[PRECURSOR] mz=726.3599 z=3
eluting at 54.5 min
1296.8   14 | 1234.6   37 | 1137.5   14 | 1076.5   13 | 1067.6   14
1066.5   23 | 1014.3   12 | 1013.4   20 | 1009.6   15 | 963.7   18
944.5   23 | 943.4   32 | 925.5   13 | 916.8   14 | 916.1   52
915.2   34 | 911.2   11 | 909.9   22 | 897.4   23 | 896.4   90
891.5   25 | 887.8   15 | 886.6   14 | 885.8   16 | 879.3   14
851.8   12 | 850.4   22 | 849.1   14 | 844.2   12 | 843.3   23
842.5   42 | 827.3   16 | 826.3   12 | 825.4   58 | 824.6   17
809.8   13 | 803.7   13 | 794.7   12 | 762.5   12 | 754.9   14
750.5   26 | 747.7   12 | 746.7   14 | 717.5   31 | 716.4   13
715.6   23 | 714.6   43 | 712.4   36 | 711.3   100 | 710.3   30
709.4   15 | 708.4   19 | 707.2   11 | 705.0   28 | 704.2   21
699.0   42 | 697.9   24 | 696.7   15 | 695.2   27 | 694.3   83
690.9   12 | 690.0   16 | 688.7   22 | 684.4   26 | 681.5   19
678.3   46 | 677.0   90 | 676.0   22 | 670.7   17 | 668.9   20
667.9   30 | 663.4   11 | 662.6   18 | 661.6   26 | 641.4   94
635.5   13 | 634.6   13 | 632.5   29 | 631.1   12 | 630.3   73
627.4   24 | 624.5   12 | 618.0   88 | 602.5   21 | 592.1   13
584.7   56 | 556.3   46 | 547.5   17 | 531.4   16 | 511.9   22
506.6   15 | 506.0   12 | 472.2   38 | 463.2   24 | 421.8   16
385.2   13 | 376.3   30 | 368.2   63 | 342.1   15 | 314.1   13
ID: [TMT6plex]-HQEAM[Oxidation]TPAGLAFFQC[Nethylmaleimide]R
Confidence: near certain, 99%
Next best: -
Mods: a TMT 6/10/11-plex tag on the N-terminus, oxidation on M5 and N-ethylmaleimide on C15
Molecular formula: C93[13C]4H146N25[15N]O27S2
Intensity explained: 32%
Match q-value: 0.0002
Assignments: 421.8 -> b5(2+); 472.2 -> b6(2+); 556.3 -> b8(2+); 584.7 -> b9(2+); 618.0 -> y10(2+); 641.4 -> b10(2+); 677.0 -> b11(2+); 678.3 -> y4; 750.5 -> b12(2+); 825.4 -> y5; 826.3 -> y5+i; 896.4 -> y6; 897.4 -> y6+i; 943.4 -> b6; 944.5 -> b6+i; 1009.6 -> y7; 1066.5 -> y8; 1067.6 -> y8+i; 1137.5 -> y9; 1234.6 -> y10

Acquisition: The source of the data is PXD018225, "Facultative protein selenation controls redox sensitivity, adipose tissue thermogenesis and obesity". Sample origin: Mus musculus. Digestion: trypsin. The spectra come from LTQ Orbitrap Velos, and fragmentation was by CID. Fragment m/z values are accurate only to about 0.5.